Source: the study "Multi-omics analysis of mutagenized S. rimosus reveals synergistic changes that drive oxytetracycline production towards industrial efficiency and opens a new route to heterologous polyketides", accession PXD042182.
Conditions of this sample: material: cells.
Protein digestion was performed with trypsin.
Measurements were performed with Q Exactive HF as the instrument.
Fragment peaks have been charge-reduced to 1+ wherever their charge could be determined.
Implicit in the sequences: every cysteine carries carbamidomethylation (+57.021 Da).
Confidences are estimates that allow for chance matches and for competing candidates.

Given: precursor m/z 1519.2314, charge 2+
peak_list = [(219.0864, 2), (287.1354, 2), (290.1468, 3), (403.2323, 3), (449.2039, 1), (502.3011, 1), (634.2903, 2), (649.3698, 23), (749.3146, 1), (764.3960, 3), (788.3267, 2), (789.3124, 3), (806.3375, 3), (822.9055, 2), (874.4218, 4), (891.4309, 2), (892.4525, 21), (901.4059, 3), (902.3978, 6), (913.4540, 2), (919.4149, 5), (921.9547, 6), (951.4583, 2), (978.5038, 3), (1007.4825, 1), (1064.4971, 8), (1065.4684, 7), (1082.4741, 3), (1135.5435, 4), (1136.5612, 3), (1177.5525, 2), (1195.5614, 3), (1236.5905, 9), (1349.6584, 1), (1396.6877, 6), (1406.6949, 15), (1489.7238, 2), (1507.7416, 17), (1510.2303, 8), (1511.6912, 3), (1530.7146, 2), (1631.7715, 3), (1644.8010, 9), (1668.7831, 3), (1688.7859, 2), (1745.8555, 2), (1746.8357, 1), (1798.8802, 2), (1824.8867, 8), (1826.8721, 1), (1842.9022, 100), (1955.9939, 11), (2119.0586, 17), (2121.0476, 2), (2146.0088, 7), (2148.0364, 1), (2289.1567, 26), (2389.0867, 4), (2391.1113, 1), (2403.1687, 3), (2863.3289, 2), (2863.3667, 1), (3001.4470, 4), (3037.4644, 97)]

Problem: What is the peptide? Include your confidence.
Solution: ANTFAEDGLYLPTHTGLTAGDQDFVIDR 0.99

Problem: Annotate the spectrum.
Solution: 290.1468 (y2), 403.2323 (y3), 502.3011 (y4), 649.3698 (y5), 764.3960 (y6), 892.4525 (y7), 1007.4825 (y8), 1064.4971 (y9), 1135.5435 (y10), 1236.5905 (y11), 1349.6584 (y12), 1406.6949 (y13), 1507.7416 (y14), 1644.8010 (y15), 822.9055 (y15(2+)), 1745.8555 (y16), 1842.9022 (y17), 921.9547 (y17(2+)), 1955.9939 (y18), 978.5038 (y18(2+)), 2119.0586 (y19), 2289.1567 (y21), 287.1354 (b3), 634.2903 (b6), 749.3146 (b7), 806.3375 (b8), 919.4149 (b9), 1082.4741 (b10), 1195.5614 (b11), 1530.7146 (b14), 1631.7715 (b15), 1688.7859 (b16), 2146.0088 (b21), 2389.0867 (b23), 2863.3289 (b27), 1489.7238 (y14-H2O), 1824.8867 (y17-H2O), 913.4540 (y17-NH3(2+)), 1136.5612 (y21-NH3(2+)), 788.3267 (b8-H2O), 789.3124 (b8-NH3), 901.4059 (b9-H2O), 902.3978 (b9-NH3), 1065.4684 (b10-NH3), 1177.5525 (b11-H2O), 1510.2303 (parent-H2O(2+)), 3037.4644 (parent), 449.2039 (int TFAE)